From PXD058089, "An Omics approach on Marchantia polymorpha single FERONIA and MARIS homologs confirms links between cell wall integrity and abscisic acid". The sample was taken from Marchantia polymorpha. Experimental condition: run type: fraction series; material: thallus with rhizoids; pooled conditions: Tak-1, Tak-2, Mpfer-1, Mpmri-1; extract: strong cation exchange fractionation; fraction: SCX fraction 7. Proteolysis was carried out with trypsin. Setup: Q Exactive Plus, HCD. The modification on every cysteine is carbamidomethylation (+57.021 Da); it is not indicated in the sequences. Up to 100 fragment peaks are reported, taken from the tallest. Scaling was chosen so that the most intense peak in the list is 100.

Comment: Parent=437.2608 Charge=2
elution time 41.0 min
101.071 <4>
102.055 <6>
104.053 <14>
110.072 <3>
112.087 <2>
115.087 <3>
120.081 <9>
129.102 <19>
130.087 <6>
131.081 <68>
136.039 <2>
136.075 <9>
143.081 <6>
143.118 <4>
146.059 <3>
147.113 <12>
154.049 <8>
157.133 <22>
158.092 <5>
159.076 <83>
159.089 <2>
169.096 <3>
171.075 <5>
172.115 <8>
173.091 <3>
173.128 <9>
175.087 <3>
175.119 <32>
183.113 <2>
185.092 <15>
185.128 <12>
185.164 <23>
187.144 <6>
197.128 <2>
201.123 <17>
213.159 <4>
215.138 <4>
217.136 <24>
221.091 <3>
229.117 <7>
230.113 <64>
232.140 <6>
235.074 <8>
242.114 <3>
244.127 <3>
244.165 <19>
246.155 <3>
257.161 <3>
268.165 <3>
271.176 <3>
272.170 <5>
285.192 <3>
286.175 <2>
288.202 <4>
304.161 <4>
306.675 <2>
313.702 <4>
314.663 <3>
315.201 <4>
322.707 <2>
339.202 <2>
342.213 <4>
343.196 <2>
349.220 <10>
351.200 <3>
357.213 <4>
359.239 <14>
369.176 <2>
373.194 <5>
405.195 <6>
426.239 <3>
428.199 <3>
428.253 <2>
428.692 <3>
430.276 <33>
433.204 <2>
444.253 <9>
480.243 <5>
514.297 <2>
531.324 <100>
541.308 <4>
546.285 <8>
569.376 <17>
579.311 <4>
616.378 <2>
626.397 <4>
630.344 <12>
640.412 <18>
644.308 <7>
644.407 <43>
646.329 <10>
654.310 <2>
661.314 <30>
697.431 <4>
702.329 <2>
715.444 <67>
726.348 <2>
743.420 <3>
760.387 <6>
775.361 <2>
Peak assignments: y5 531.324 | b2 159.076 | a2 131.081 | y7 715.444 | b3 230.113 | y6 644.407 | y4 430.276 | y1 175.119 | internal AL-CO 157.133 | y3 359.239 | internal AL 185.128 | y7-H2O^2 349.220 | internal LT-CO 187.144 | internal AA 143.081 | y1-NH3 158.092 | y7-H2O 697.431 | y6-H2O 626.397 | y2 288.202 | y6-H2O^2 313.702 | internal LT 215.138 | internal AALT 357.213 | a4 315.201 | y3-NH3 342.213 | internal TA 173.091 | y2-NH3 271.176 | internal TAA 244.127 | internal ALT-H2O 268.165 | internal AA-CO 115.087 | y5-H2O^2 257.161 | b4 343.196 | internal LT-H2O 197.128 | internal ALT 286.175 | y5-NH3 514.297 | precursor-H2O^2 428.253 | y6^2 322.707 | Imm-R-NH3 112.087
Peptide call: SAALTAAIR (secure, 99%)
Mods: none
Monoisotopic mass: 872.5080 Da
Mass error: -1.1 ppm
Bonds covered: 7 of 8
Residues whose order the peaks leave open: S1-A2